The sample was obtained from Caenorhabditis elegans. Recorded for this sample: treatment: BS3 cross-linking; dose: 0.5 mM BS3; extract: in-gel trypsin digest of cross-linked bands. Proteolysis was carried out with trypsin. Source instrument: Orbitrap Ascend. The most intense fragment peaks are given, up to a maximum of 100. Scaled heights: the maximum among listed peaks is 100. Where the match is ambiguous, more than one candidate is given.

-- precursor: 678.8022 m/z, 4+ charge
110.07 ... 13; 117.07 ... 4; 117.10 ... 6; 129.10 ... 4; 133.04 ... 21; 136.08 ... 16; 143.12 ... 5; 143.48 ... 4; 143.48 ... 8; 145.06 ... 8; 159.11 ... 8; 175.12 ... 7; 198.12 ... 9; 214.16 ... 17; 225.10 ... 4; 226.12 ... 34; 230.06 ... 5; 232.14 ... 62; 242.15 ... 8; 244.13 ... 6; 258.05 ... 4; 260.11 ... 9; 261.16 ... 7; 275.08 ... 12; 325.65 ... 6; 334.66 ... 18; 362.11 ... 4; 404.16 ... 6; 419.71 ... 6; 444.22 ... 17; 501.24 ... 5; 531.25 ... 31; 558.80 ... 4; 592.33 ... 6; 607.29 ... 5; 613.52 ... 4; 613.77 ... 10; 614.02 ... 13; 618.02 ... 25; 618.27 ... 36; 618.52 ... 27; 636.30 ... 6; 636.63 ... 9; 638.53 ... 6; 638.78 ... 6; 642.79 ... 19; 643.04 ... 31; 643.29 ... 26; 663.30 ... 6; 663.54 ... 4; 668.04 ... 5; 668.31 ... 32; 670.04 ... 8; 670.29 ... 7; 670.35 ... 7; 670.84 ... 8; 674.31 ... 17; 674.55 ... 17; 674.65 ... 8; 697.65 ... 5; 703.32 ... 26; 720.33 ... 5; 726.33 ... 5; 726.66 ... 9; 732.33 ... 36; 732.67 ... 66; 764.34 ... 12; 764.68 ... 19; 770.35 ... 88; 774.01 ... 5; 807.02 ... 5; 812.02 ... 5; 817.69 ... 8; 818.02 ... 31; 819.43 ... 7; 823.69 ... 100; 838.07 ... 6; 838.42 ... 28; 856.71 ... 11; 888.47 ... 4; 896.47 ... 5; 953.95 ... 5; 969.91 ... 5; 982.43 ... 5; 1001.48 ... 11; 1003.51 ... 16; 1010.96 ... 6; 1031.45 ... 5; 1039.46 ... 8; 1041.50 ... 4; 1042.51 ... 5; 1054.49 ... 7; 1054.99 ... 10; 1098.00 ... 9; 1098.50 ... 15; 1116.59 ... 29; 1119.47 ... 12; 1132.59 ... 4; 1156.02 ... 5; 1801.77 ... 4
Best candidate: GSVC[Carbamidomethyl]NSSNSFH[Carbamidomethyl]SLNYYGIHSPDGR
Conf.: more likely than not, 65%
Observed mass: 2711.180 Da
What each peak is: imm(H) = 110.07, a2 = 117.07, imm(C(cam)) = 133.04, imm(Y) = 136.08, b2 = 145.06, y1 = 175.12, int. HS = 225.10, b3-H2O = 226.12, y2 = 232.14, b3 = 244.13, int. VC[Carbamidomethyl] = 260.11, int. C[Carbamidomethyl]N = 275.08, y6-H2O++ = 325.65, y6++ = 334.66, int. C[Carbamidomethyl]NS = 362.11, b4 = 404.16, y8++ = 419.71, y4 = 444.22, y9++ = 501.24, y5 = 531.25, y15+++ = 607.29, y21++++ = 618.02, y21++++ iso1 = 618.27, y21++++ iso2 = 618.52, y16+++ = 636.30, y16+++ iso1 = 636.63, y22++++ = 642.79, y22++++ iso1 = 643.04, y22++++ iso2 = 643.29, y6 = 668.31, prec-NH3++++ = 674.55, y18+++ = 703.32, y19+++ = 732.33, y19+++ iso1 = 732.67, y20+++ = 770.35, y21+++ = 823.69, y8 = 838.42, y22+++ = 856.71, y16++ = 953.95, y9 = 1001.48, y17++ = 1010.96, y18++ = 1054.49, y18++ iso1 = 1054.99, y19++ = 1098.00, y19++ iso1 = 1098.50